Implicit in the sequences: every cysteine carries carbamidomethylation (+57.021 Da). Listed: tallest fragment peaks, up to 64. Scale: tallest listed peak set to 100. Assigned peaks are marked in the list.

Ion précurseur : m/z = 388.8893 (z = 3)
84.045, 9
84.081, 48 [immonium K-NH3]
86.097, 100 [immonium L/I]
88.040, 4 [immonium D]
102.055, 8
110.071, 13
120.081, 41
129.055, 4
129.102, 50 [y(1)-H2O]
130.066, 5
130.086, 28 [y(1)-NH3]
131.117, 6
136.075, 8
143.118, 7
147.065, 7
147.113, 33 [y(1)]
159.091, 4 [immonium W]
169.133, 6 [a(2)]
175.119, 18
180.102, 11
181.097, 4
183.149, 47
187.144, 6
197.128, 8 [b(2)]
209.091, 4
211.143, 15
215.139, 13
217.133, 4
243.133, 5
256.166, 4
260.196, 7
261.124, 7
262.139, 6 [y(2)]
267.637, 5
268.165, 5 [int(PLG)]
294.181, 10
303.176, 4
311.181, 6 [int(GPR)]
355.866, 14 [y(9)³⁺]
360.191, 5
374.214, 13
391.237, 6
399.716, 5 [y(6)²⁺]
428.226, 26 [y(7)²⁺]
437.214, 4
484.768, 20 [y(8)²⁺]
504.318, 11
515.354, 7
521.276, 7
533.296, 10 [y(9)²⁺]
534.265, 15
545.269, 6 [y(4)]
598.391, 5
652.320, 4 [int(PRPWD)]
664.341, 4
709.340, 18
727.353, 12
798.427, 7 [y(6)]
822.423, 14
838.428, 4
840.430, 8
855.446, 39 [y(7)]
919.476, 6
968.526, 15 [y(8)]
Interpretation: VPLGPRPWDK
Reliability: 0.99
Modified residues: none | Molecular formula: C55H85N15O13 | Calculated monoisotopic mass: 1163.6451 Da | Error: +0.8 ppm | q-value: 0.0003 | Measured neutral mass: 1163.646 Da

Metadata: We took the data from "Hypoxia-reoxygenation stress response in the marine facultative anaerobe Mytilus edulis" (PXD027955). In terms of species, the sample is from Mytilus edulis. The sample: material: digestive gland mitochondria; extract: phosphoprotein enrichment; treatment: hypoxia-reoxygenation (10 min anoxia, 15 min reoxygenation). For digestion, trypsin was used. The mass spectrometer used for acquisition was Q Exactive.